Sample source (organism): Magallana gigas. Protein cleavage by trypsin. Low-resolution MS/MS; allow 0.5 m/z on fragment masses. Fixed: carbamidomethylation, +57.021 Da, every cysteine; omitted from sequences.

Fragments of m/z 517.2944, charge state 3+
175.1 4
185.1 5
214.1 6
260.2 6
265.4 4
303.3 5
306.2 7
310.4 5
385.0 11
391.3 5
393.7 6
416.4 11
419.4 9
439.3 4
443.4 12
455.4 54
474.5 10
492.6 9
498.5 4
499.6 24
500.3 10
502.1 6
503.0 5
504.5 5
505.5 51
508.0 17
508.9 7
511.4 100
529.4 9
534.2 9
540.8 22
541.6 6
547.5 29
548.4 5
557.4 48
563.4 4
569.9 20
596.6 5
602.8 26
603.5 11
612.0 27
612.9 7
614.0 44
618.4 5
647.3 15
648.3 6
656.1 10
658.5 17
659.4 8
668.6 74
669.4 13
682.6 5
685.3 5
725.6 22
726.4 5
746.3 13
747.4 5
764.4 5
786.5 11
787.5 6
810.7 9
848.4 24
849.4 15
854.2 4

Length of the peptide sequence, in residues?
Number of residues: 13.

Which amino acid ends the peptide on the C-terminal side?
R, that is, arginine.

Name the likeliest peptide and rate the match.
{"EGHIDIVQELLKR": "confident"}

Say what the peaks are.
175.1 y1 | 303.3 y2 | 416.4 y3 | 529.4 y4 | 658.5 y5 | 786.5 y6 | 393.7 y6(2+) | 443.4 y7(2+) | 500.3 y8(2+) | 557.4 y9(2+) | 614.0 y10(2+) | 682.6 y11(2+) | 455.4 y11(3+) | 474.5 y12(3+) | 764.4 b7 | 306.2 b3-18 | 534.2 b5-18 | 647.3 b6-18 | 648.3 b6-18 13C | 659.4 y5 13C | 787.5 y6 13C

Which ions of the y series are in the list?
y1, y2, y3, y4, y5, y6, y7, y8, y9, y10, y11 and y12.

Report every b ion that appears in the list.
b7.

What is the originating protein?
Ankyrin-2 (CGI_10019530, K1Q086), residues 82 to 94.